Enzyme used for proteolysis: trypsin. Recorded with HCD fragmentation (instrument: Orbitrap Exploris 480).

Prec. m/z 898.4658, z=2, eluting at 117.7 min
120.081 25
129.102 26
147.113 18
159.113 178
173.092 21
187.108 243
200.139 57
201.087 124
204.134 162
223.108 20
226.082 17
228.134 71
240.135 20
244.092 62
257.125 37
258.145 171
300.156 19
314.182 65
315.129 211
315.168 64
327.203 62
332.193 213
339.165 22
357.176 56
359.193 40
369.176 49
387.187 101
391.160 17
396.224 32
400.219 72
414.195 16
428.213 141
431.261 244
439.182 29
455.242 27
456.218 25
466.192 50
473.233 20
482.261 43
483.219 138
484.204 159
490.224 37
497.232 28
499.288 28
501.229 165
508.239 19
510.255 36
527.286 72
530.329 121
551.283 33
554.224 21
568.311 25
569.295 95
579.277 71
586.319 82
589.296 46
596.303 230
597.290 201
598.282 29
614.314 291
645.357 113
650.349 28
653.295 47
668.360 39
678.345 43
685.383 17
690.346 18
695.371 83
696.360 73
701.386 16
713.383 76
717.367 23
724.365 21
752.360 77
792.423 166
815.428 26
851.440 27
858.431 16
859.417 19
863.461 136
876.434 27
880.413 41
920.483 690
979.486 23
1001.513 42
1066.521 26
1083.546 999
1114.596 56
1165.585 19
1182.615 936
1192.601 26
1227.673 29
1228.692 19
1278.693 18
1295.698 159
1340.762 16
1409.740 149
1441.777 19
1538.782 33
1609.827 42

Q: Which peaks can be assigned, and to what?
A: 147.113 (y1 +K) | 204.134 (y2 +G) | 332.193 (y3 +Q) | 431.261 (y4 +V) | 530.329 (y5 +V) | 645.357 (y6 +D) | 792.423 (y7 +F) | 863.461 (y8 +A) | 920.483 (y9 +G) | 1083.546 (y10 +Y) | 1182.615 (y11 +V) | 1295.698 (y12 +I) | 1409.740 (y13 +N) | 1538.782 (y14 +E) | 1609.827 (y15 +A) | 187.108 (b2 +SV) | 258.145 (b3 +A) | 387.187 (b4 +E) | 501.229 (b5 +N) | 614.314 (b6 +I) | 713.383 (b7 +V) | 129.102 (y1-H2O) | 314.182 (y3-H2O) | 315.168 (y3-NH3) | 1066.521 (y10-NH3) | 1165.585 (y11-NH3) | 240.135 (b3-H2O) | 369.176 (b4-H2O) | 483.219 (b5-H2O) | 484.204 (b5-NH3) | 596.303 (b6-H2O) | 597.290 (b6-NH3) | 695.371 (b7-H2O) | 696.360 (b7-NH3) | 858.431 (b8-H2O) | 859.417 (b8-NH3) | 159.113 (a2) | 359.193 (a4) | 473.233 (a5) | 586.319 (a6) | 685.383 (a7) | 173.092 (int. AE-CO) | 200.139 (int. NI-CO) | 201.087 (int. AE) | 226.082 (int. EN-H2O) | 228.134 (int. NI) | 244.092 (int. EN) | 300.156 (int. VAE) | 315.129 (int. AEN) | 327.203 (int. NIV) | 339.165 (int. ENI-H2O) | 357.176 (int. ENI) | 391.160 (int. GAFD) | 414.195 (int. VAEN) | 428.213 (int. AENI) | 120.081 (imm(F))

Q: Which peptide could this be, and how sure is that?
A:
- SVAENIVYGAFDVVQGK: firm, 99%

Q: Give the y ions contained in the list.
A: y1, y2, y3, y4, y5, y6, y7, y8, y9, y10, y11, y12, y13, y14 and y15.

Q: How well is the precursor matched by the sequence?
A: We calculate m/z 898.4649, so the error is +1.0 ppm.

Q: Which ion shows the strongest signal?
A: Ion: y10. m/z: 1083.546. Corresponds to the last 10 residues (YGAFDVVQGK), charge 1+.